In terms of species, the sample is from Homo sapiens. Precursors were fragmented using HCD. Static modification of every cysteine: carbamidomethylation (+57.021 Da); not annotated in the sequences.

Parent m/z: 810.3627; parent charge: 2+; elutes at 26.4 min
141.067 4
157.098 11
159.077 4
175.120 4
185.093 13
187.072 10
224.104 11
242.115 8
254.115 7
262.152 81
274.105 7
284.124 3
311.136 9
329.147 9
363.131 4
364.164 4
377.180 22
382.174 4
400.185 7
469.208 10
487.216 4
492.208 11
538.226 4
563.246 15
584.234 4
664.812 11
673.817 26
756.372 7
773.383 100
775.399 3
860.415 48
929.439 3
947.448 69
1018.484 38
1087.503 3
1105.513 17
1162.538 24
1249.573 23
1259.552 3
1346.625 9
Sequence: GESPSGSASSPLADDSR
Estimated probability: 99%
PTMs: none; Calculated mass: 1618.7071 Da; Backbone bonds with an ion: 14 of 16; From protein: Kelch-like protein 34 (KLHL34, Q8N239); Protein positions: 373-389; Measured neutral mass: 1618.711 Da; Residues the ladder does not order: G1-E2, P11-L12
Peaks accounted for:
141.067 4 ?
157.098 11 SP-CO internal
159.077 4 a2
175.120 4 y1
185.093 13 SP internal
187.072 10 b2
224.104 11 PSG-H2O internal
242.115 8 PSG internal
254.115 7 ?
262.152 81 y2
274.105 7 b3
284.124 3 ?
311.136 9 ?
329.147 9 SPSG internal
363.131 4 ?
364.164 4 ?
377.180 22 y3
382.174 4 ?
400.185 7 PSGSA internal
469.208 10 ?
487.216 4 PSGSAS internal
492.208 11 y4
538.226 4 ?
563.246 15 y5
584.234 4 b7-H2O
664.812 11 y14-H2O 2+
673.817 26 y14 2+
756.372 7 ?
773.383 100 y7
775.399 3 ?
860.415 48 y8
929.439 3 y9-H2O
947.448 69 y9
1018.484 38 y10
1087.503 3 y11-H2O
1105.513 17 y11
1162.538 24 y12
1249.573 23 y13
1259.552 3 ?
1346.625 9 y14